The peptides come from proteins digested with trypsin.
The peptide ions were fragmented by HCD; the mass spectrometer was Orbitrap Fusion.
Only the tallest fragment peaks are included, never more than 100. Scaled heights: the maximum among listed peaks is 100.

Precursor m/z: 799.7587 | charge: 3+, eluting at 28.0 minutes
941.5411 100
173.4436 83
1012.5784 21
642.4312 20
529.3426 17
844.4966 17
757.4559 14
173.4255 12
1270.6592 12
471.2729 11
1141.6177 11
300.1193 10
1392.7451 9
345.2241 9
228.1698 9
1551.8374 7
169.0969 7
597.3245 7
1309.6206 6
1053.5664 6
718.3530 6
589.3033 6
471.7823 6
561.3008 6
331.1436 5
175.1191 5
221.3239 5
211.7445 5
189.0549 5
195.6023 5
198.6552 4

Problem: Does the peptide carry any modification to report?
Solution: Yes, it is modified: oxidation on M4.

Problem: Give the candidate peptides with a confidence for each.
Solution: VKDM[Oxidation]VEKPAIEEAPSDIAILGR (99%)

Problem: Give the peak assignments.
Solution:
169.0969	internal PA
175.1191	y1
228.1698	b2
300.1193	internal PSD
345.2241	y3
471.2729	y9 2+
529.3426	y5
589.3033	b5
597.3245	internal PSDIAI
642.4312	y6
718.3530	b6
757.4559	y7
844.4966	y8
941.5411	y9
1012.5784	y10
1141.6177	y11
1270.6592	y12
1392.7451	b13-CH4SO
1551.8374	y15